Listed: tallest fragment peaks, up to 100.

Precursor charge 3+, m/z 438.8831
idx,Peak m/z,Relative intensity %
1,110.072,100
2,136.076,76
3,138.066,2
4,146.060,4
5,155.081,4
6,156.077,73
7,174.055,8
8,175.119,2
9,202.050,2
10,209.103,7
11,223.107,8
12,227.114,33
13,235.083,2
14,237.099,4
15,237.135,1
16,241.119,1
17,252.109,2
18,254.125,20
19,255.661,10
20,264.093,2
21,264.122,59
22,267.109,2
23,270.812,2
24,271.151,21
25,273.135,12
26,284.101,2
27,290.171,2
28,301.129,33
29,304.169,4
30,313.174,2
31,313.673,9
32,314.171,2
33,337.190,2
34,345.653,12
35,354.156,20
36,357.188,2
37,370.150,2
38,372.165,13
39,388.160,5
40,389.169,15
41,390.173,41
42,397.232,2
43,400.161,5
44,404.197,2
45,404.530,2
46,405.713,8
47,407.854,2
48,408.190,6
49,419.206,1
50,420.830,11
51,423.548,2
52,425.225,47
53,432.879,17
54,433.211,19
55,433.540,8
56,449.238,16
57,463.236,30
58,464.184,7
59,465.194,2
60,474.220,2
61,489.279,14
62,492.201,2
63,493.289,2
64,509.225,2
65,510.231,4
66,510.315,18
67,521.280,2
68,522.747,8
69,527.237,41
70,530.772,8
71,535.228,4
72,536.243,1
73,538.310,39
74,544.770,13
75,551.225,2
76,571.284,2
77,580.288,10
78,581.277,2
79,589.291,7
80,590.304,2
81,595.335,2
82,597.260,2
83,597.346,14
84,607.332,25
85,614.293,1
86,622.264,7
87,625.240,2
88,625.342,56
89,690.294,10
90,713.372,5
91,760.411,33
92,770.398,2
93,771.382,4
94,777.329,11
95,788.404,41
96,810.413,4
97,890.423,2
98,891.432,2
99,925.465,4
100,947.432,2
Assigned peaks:
- y1+ +H, 156.077
- y2+ +A, 227.114
- y3+ +Y, 390.173
- y4+ +H, 527.237
- y4++, 264.122
- y5+ +Y, 690.294
- y5++, 345.653
- y6+ +S, 777.329
- y6++, 389.169
- y7+ +L, 890.423
- y8+ +G, 947.432
- y8++, 474.220
- y9++ +P, 522.747
- b2+ +NR, 271.151
- b4+ +PG, 425.225
- b5+ +L, 538.310
- b6+ +S, 625.342
- b6++, 313.174
- b7+ +Y, 788.404
- b8+ +H, 925.465
- b8++, 463.236
- b9++ +Y, 544.770
- b10++ +A, 580.288
- y1-H2O+, 138.066
- y2-H2O+, 209.103
- y3-H2O+, 372.165
- y4-H2O+, 509.225
- b2-NH3+, 254.125
- b5-NH3+, 521.280
- b6-H2O+, 607.332
- b6-H2O++, 304.169
- b7-H2O+, 770.398
- b7-NH3+, 771.382
- b10-H2O++, 571.284
- a4+, 397.232
- a5+, 510.315
- a6+, 597.346
- a7+, 760.411
- precursor-H2O+++, 432.879
- precursor-NH3+++, 433.211
- internal PG, 155.081
- internal YH-CO, 273.135
- internal YH, 301.129
- internal SYH-H2O, 370.150
- internal SYH, 388.160
- internal YHYA, 535.228
- internal SYHY, 551.225
- imm. H, 110.072
- imm. Y, 136.076
- y7+ M+1, 891.432
Putative peptide: NRPGLSYHYAH
P(correct): 99%
Mods: none
Elemental formula: C59H83N19O16
Share of listed intensity explained: 82%
Residues the ladder does not order: N1-R2

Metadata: Sample: Homo sapiens. Precursors were fragmented using HCD.